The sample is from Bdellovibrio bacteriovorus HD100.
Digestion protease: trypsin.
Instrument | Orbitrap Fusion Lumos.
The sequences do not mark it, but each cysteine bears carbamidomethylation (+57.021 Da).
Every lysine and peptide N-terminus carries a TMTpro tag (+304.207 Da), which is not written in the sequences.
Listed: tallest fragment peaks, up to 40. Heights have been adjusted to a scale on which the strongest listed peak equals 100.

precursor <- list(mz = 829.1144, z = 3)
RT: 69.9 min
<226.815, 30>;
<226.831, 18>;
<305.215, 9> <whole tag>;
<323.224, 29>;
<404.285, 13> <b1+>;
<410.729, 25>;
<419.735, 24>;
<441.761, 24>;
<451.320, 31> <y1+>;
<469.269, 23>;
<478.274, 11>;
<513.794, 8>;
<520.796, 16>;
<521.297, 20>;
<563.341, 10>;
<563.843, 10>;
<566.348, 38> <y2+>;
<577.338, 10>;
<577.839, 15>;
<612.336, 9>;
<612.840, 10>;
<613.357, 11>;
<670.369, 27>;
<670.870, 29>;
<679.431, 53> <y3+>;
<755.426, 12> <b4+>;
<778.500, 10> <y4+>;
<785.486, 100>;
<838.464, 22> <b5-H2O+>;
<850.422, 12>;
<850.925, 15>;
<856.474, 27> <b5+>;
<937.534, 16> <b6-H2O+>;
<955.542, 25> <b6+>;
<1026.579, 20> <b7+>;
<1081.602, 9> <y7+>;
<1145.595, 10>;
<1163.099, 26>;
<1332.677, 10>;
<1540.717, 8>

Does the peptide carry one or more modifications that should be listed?
No, there is none to report.

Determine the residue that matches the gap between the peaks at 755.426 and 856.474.
The peaks are 101.048 apart, matching threonine (T) with residue mass 101.048.

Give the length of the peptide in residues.
17 residues.

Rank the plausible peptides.
VYSTTVAQSYSDTVIDK
Confidence: confident
Close rivals: none

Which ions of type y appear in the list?
y1, y2, y3, y4 and y7.

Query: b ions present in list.
b1, b4, b5, b6 and b7.

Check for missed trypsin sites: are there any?
No missed cleavages.

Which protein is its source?
Protease (Bd3087, Q6MIR3), residues 388 to 404.